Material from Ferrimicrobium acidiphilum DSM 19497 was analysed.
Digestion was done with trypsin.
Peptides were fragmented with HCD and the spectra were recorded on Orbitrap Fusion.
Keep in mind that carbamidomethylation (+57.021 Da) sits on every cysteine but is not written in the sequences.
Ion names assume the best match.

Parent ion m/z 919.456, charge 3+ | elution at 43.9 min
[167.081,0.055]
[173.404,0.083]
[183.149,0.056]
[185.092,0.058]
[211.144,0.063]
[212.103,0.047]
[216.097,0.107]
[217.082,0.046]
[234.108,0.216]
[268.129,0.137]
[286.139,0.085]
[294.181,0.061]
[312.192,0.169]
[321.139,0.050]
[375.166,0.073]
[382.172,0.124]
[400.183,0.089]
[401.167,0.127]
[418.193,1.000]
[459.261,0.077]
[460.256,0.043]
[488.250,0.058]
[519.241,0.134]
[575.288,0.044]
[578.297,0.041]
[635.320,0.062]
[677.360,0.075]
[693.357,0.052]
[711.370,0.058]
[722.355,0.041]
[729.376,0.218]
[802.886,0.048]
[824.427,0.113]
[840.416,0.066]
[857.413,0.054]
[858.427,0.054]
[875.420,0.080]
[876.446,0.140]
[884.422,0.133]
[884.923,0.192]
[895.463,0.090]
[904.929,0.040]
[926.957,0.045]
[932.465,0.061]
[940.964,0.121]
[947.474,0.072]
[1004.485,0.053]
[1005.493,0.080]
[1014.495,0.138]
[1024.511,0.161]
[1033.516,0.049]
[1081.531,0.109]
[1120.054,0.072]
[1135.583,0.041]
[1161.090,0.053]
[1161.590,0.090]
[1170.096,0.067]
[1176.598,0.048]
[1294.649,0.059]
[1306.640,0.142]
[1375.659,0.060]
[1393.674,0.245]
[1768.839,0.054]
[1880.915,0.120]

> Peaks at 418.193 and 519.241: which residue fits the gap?
gap=101.048; residue=threonine (T); residue mass=101.048

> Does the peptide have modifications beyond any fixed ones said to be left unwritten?
No, none to report.

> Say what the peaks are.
[(234.11, "y2 +TN"), (321.14, "y3 +S"), (418.19, "y4 +P"), (519.24, "y5 +T"), (729.38, "y7 +PL"), (876.45, "y8 +F"), (677.36, "b7"), (824.43, "b8 +F"), (895.46, "b9 +A"), (1024.51, "b10 +E"), (1081.53, "b11 +G"), (1306.64, "b14 +PGA"), (1393.67, "b15 +S"), (802.89, "b17 2+ +PN"), (884.42, "b18 2+ +Y"), (1880.92, "b19 +I"), (940.96, "b19 2+"), (1014.50, "b20 2+ +F"), (1170.10, "b23 2+ +PLT"), (216.10, "y2-H2O"), (217.08, "y2-NH3"), (400.18, "y4-H2O"), (401.17, "y4-NH3"), (711.37, "y7-H2O"), (858.43, "y8-H2O"), (211.14, "b2-NH3"), (1375.66, "b15-H2O"), (875.42, "b18-H2O 2+"), (1005.49, "b20-H2O 2+"), (1161.09, "b23-H2O 2+"), (167.08, "internal SP-H2O"), (185.09, "internal SP"), (212.10, "internal PN"), (268.13, "internal TPS-H2O"), (286.14, "internal TPS"), (294.18, "internal PLT-H2O"), (312.19, "internal PLT"), (375.17, "internal PNY"), (459.26, "internal FPLT"), (488.25, "internal PNYI"), (635.32, "internal PNYIF"), (884.92, "b18 2+ M+1"), (1161.59, "b23-H2O 2+ M+1")]

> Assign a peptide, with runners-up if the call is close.
1) VKGGTAYFAEGPGASPNYIFPLTPSTN	0.99

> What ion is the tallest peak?
The peak at m/z 418.193 belongs to y4, i.e. the last 4 residues (PSTN), charge 1+.

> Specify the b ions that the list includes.
b7, b8, b9, b10, b11, b14, b15, b17, b18, b19, b20 and b23.

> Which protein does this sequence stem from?
Periplasmic oligopeptide-binding protein (oppA, A0A0D8FXN5), residues 54 to 80.